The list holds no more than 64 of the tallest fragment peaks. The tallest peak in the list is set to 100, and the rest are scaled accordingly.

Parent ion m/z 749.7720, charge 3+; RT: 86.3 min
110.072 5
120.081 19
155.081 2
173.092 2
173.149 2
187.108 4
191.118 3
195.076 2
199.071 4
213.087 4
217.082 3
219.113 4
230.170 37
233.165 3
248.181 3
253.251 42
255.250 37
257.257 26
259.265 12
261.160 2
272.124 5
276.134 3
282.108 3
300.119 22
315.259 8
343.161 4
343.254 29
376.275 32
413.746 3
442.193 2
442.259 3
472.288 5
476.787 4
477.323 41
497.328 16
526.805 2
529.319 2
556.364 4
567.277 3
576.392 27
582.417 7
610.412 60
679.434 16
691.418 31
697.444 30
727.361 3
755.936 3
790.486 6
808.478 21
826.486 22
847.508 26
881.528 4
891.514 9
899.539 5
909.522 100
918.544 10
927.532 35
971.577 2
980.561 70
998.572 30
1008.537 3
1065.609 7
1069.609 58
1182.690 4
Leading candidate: [TMT6plex]-LPGISETAAIFAGVDVTK[TMT6plex] (prob. 0.99)
Elemental formula: C97[13C]8H173N21[15N]2O30 | Precursor error: +0.6 ppm | Cleavages seen: 16 of 17 | Order not shown by the fragments: P2-G3
Ion assignments:
| m/z | ion |
|---|---|
| 120.081 | immonium F |
| 155.081 | internal PG |
| 173.092 | internal TA |
| 191.118 | internal FA-28 |
| 199.071 | internal SE-18 |
| 217.082 | internal SE |
| 219.113 | internal FA |
| 230.170 | cleaved tag |
| 233.165 | internal IF-28 |
| 261.160 | internal IF |
| 272.124 | internal GVD |
| 276.134 | internal FAG |
| 315.259 | a1 |
| 343.161 | internal AGVD |
| 343.254 | b1 |
| 376.275 | y1 |
| 477.323 | y2 |
| 497.328 | b3 |
| 576.392 | y3 |
| 582.417 | a4 |
| 610.412 | b4 |
| 679.434 | b5-18 |
| 691.418 | y4 |
| 697.444 | b5 |
| 790.486 | y5 |
| 808.478 | b6-18 |
| 826.486 | b6 |
| 847.508 | y6 |
| 899.539 | a7 |
| 909.522 | b7-18 |
| 918.544 | y7 |
| 927.532 | b7 |
| 980.561 | b8-18 |
| 998.572 | b8 |
| 1065.609 | y8 |
| 1069.609 | b9 |
| 1182.690 | b10 |

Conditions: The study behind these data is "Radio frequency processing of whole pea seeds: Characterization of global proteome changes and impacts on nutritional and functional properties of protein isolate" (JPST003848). The material is from Lathyrus oleraceus subsp. oleraceus. Experimental condition: material: seed protein isolate. Cleavage enzyme: trypsin. These spectra were measured on Q Exactive.